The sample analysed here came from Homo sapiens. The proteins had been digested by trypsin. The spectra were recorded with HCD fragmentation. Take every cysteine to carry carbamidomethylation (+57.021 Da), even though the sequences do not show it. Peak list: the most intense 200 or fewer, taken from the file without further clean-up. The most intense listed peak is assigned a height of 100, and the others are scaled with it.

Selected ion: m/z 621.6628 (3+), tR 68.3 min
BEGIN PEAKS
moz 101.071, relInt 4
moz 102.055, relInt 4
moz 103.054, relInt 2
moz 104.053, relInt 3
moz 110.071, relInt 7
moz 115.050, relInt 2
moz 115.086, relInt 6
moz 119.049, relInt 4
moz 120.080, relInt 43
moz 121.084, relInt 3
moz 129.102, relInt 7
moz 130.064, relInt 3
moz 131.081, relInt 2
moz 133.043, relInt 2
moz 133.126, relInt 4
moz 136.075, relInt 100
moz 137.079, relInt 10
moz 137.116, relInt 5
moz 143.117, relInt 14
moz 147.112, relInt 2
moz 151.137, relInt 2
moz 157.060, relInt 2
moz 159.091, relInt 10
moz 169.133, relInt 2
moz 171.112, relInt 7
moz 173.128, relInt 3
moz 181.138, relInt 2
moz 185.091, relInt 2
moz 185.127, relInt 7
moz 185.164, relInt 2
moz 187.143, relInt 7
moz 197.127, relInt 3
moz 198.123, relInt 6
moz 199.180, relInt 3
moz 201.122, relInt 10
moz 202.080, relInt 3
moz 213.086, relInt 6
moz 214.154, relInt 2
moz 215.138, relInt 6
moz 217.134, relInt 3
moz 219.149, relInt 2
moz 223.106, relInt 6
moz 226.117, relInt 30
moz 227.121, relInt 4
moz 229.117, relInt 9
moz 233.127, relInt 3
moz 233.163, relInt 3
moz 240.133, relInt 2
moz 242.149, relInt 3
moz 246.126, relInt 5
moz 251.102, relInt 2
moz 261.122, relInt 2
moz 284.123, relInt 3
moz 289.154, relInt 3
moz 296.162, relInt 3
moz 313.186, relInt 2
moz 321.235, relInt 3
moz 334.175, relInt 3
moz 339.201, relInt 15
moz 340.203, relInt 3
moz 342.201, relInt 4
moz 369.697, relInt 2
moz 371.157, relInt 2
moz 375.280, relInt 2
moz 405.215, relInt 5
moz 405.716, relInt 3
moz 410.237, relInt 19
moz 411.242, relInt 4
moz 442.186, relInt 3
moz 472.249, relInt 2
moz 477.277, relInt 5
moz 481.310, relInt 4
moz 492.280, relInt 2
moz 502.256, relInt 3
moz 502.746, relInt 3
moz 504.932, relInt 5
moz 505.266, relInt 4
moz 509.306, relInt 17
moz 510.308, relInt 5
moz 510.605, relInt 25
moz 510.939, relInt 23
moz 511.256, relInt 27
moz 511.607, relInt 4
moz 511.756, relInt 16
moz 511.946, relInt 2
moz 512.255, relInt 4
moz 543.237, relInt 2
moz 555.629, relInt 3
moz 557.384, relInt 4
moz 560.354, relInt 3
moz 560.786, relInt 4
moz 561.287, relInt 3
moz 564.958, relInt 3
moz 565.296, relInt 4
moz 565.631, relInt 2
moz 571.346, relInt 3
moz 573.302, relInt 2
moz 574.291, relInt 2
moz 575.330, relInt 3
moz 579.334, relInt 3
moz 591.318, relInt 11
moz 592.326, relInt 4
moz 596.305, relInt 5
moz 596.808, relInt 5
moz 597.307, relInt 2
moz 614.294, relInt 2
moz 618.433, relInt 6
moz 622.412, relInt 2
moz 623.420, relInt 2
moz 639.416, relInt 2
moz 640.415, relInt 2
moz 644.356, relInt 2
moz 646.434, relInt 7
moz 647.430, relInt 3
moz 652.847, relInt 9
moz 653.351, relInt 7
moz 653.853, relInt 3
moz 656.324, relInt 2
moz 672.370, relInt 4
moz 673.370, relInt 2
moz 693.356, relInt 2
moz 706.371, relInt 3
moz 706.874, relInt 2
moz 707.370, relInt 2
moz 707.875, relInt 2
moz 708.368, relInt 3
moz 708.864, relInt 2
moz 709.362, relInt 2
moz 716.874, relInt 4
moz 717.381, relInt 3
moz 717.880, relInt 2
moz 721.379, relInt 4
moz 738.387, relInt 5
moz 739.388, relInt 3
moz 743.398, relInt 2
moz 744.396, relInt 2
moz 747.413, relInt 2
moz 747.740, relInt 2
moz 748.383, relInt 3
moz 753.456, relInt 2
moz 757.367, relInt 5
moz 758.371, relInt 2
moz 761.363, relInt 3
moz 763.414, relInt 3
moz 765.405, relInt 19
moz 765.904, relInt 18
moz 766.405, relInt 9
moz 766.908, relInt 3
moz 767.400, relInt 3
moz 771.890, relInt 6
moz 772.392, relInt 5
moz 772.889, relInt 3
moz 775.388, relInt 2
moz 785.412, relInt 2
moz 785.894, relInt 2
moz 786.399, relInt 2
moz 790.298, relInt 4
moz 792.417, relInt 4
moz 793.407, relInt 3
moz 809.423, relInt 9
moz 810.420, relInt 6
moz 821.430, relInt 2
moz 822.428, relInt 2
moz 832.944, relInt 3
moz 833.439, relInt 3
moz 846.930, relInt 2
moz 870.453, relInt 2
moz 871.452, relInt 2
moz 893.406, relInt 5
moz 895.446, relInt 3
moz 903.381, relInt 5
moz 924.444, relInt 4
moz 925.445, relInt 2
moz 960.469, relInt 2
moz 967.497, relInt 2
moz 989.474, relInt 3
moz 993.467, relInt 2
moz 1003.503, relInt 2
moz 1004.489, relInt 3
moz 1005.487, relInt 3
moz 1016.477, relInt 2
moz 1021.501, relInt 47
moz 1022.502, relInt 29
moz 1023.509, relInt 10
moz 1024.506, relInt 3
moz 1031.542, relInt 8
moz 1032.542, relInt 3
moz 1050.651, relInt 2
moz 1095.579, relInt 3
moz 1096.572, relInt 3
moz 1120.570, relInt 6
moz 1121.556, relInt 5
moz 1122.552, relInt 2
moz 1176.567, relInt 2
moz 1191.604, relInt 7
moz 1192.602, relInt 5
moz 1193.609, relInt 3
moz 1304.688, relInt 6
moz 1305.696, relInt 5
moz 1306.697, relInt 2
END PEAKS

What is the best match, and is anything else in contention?
GLYPQLAVPDAFNSSRK (confidence 0.99)

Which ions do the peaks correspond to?
101.071  immonium Q
120.080  immonium F
121.084  immonium F 13C
129.102  y1-H2O
136.075  immonium Y
137.079  immonium Y 13C
143.117  a2
147.112  y1
169.133  internal VP-CO
171.112  b2
185.091  internal PD-CO
185.127  internal LA
197.127  internal VP
198.123  internal PQ-CO
202.080  internal NS
213.086  internal PD
214.154  internal QL-CO
226.117  internal PQ
227.121  internal PQ 13C
233.127  internal YP-CO
242.149  internal QL
261.122  internal YP
284.123  internal PDA
296.162  y5++
313.186  internal QLA
334.175  b3
339.201  internal PQL
340.203  internal PQL 13C
369.697  y6++
405.215  y7++
405.716  y7++ 13C
410.237  internal PQLA
411.242  internal PQLA 13C
477.277  y4
502.746  y9-NH3++
509.306  internal PQLAV
510.308  internal PQLAV 13C
510.605  y14+++
510.939  y14+++ 13C
511.256  y9++
511.756  y9++ 13C
512.255  y9++ 13C2
560.786  y10++
561.287  y10++ 13C
564.958  y15+++
565.296  y15+++ 13C
565.631  y15+++ 13C2
573.302  y5-H2O
574.291  y5-NH3
591.318  y5
592.326  y5 13C
596.305  y11++
596.808  y11++ 13C
597.307  y11++ 13C2
652.847  y12++
653.351  y12++ 13C
653.853  y12++ 13C2
672.370  b6
673.370  b6 13C
708.368  y13-NH3++
708.864  y13-NH3++ 13C
709.362  y13-NH3++ 13C2
716.874  y13++
717.381  y13++ 13C
717.880  y13++ 13C2
738.387  y6
739.388  y6 13C
743.398  b7
765.405  y14++
765.904  y14++ 13C
766.405  y14++ 13C2
766.908  y14++ 13C3
809.423  y7
810.420  y7 13C
846.930  y15++
924.444  y8
925.445  y8 13C
1021.501  y9
1022.502  y9 13C
1023.509  y9 13C2
1024.506  y9 13C3
1120.570  y10
1191.604  y11
1192.602  y11 13C
1193.609  y11 13C2
1304.688  y12
1305.696  y12 13C
1306.697  y12 13C2